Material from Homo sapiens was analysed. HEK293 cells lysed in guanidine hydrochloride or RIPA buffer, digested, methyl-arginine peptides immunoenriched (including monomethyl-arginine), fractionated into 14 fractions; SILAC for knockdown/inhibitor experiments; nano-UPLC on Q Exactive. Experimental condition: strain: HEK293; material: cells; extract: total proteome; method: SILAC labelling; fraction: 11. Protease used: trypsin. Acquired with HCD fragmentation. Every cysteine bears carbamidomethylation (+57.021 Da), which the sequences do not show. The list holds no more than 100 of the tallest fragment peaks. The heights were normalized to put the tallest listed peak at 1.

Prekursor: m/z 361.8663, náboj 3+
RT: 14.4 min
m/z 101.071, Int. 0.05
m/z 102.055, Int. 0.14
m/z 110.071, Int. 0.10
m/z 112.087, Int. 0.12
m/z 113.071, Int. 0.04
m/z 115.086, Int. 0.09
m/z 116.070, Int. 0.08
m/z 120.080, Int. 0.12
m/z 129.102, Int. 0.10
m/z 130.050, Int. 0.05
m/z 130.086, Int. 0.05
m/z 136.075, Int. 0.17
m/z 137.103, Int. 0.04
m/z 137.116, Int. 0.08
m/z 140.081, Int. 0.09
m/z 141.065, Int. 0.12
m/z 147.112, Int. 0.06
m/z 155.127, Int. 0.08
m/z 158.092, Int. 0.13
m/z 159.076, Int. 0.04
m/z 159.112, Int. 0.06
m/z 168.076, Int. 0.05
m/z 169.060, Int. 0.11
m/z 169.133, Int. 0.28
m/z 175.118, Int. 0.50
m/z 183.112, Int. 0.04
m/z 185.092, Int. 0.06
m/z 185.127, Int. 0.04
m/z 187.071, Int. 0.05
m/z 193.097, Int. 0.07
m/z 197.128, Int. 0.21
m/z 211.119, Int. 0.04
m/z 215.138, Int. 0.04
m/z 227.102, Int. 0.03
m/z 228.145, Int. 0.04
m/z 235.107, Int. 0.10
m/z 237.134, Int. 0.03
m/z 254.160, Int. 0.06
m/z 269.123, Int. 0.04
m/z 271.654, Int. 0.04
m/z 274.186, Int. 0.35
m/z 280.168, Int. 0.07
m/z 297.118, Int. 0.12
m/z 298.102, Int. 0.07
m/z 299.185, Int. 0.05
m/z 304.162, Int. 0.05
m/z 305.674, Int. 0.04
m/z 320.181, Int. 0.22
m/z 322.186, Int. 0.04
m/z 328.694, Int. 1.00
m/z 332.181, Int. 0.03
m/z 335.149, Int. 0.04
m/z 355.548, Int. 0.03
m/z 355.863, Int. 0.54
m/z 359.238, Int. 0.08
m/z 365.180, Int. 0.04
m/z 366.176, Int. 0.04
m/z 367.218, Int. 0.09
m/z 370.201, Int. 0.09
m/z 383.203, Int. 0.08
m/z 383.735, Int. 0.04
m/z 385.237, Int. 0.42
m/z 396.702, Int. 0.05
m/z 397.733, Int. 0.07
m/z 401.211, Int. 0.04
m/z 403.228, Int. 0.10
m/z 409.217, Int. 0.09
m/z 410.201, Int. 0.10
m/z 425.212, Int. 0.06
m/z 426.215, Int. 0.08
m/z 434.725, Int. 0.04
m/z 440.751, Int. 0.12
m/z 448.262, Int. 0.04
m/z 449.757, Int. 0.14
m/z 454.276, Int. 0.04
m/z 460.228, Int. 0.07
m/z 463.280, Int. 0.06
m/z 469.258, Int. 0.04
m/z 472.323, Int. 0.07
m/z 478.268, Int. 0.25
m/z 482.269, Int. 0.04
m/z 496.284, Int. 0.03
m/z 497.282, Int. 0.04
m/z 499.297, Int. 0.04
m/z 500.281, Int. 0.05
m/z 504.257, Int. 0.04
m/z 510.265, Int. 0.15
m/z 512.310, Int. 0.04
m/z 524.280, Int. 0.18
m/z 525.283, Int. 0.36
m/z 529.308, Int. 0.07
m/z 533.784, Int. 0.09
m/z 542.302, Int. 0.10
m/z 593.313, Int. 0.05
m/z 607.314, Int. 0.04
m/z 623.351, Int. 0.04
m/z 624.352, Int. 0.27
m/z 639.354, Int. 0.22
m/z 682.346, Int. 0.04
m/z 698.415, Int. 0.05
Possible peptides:
  QGELPREVR | very high
Molecular formula: C45H78N16O15; Backbone bonds with an ion: 8 of 8; Protein's organism: Homo sapiens
Fragment assignments: {"a1": 101.071, "imm(E)": 102.055, "imm(R-NH3)": 112.087, "a2": 158.092, "GE-CO internal": 159.076, "b2-H2O": 168.076, "b2-NH3": 169.060, "y1": 175.118, "GE internal": 187.071, "PR internal": 254.160, "y4-NH3++": 271.654, "y2": 274.186, "y4++": 280.168, "b3-H2O": 297.118, "b3-NH3": 298.102, "y5-NH3++": 320.181, "y5++": 328.694, "b6-H2O++": 332.181, "p-H2O+++": 355.863, "PRE internal": 383.203, "y6++": 385.237, "b7-H2O++": 396.702, "y3": 403.228, "b4-H2O": 410.201, "y7-H2O++": 440.751, "y7++": 449.757, "y8-H2O++": 469.258, "y8++": 478.268, "PREV internal": 482.269, "ELPR internal": 496.284, "y4-NH3": 542.302, "y5-NH3": 639.354}